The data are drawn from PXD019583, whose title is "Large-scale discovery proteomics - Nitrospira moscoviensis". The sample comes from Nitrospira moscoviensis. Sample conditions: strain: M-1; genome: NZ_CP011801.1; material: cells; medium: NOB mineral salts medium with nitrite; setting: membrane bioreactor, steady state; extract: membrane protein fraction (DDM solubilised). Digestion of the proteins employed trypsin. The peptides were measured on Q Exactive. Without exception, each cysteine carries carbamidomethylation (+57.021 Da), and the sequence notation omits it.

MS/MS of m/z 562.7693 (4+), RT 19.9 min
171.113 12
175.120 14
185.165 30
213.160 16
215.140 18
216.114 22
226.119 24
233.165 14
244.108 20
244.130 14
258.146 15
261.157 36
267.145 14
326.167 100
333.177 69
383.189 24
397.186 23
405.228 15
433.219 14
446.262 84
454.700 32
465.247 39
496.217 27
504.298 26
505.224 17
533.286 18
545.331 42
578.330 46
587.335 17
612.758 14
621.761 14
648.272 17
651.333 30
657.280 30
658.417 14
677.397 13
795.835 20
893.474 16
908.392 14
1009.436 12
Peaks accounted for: 333.177 -> y3+ +GEK, 446.262 -> y4+ +L, 545.331 -> y5+ +V, 658.417 -> y6+ +L, 621.761 -> b11++, 657.280 -> b12++ +A, 795.835 -> b14++ +YN, 258.146 -> y2-H2O+, 612.758 -> b11-H2O++, 648.272 -> b12-H2O++, 215.140 -> a2+
Matches:
1) IEGHCDERGTSAYNLVLGEK: very likely, 90%
Modifications: only the fixed ones | Calculated monoisotopic mass: 2247.0590 Da | Precursor error: -4.8 ppm | Intensity explained: 33% | Cleavages seen: 6 of 19 | Protein's organism: Nitrospira moscoviensis